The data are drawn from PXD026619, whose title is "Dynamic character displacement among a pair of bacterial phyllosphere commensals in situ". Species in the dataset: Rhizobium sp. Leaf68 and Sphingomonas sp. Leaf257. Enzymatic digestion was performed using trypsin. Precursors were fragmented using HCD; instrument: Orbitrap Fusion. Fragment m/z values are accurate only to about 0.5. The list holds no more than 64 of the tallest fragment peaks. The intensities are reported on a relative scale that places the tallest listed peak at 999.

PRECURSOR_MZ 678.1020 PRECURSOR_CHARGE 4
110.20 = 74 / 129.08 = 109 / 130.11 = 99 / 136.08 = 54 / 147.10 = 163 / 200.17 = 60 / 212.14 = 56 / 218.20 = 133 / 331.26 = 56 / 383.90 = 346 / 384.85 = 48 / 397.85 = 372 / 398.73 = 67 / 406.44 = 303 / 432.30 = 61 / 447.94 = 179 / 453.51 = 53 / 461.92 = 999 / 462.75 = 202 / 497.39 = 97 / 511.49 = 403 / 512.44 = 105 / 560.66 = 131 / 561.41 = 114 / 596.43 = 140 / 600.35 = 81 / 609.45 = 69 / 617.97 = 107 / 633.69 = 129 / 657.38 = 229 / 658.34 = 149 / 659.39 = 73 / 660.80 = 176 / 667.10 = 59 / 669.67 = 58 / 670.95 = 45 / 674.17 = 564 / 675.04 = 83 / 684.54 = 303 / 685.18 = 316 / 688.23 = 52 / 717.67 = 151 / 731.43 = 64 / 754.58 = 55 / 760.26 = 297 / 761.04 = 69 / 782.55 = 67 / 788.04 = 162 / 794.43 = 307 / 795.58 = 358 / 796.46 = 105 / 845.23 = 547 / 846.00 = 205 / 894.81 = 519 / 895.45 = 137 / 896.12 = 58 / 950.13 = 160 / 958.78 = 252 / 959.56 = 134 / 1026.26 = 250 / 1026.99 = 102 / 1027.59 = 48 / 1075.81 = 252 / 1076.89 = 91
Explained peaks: 147.10 is y1 +K | 218.20 is y2 +A | 331.26 is y3 +L | 432.30 is y4 +T | 609.45 is y11++ | 667.10 is y12++ +D | 795.58 is y14++ +AW | 845.23 is y15++ +V | 894.81 is y16++ +V | 958.78 is y17++ +Q | 1026.99 is y18++ +H | 685.18 is y18+++ | 600.35 is b5 | 657.38 is b6 +G | 794.43 is b7 +H | 397.85 is b7++ | 461.92 is b8++ +Q | 511.49 is b9++ +V | 596.43 is b11++ +VA | 617.97 is b16+++ | 660.80 is b17+++ +E | 1026.26 is b18++ +A | 684.54 is b18+++ | 1075.81 is b19++ +V | 717.67 is b19+++ | 200.17 is y2-H2O | 129.08 is a1 or y1-H2O | 760.26 is y13++ or b20+++ | 110.20 is imm. H
Assignment: RLMQAGHQVVAWDRSDEAVQTLAK, very high
Elemental formula: C116H189N37O36S
Intensity explained: 61%
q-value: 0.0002
Neutral mass: 2708.379 Da